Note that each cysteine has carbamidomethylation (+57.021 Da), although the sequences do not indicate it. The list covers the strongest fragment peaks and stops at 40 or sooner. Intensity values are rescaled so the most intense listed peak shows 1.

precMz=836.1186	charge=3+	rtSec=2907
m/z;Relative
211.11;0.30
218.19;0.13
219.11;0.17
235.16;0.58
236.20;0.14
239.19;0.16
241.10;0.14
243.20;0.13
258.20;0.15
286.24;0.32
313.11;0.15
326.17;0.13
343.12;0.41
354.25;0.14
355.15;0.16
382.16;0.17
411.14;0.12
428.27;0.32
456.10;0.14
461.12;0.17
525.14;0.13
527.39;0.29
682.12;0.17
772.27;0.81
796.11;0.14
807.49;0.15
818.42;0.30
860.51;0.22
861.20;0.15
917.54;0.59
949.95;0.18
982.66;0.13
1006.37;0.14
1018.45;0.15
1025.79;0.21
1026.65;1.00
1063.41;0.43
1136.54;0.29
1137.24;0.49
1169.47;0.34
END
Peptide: GIDGISMIELDQTDVVRHPLVAK [confident, 99%]
Modifications: none
Formula: C109H184N30O35S
Precursor error: +3.1 ppm
Intensity explained: 22%
Organism: Bacillus subtilis
Observed mass: 2505.334 Da
Peak labels:
y2 218.19
y5 527.39
y9 1018.45
y12(2+) 682.12
y14(2+) 796.11
y15(2+) 860.51
y17(2+) 982.66
b3 286.24
b4 343.12
b5 456.10
a3 258.20

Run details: The specimen is from Bacillus subtilis subsp. subtilis NCIB 3610 = ATCC 6051 = DSM 10. Sample details: strain: NCIB 3610; material: pellicle biofilm cells; time: 32 h. Enzyme: trypsin. The spectra were recorded with HCD fragmentation. MS2 resolution: low (0.5 m/z tolerance).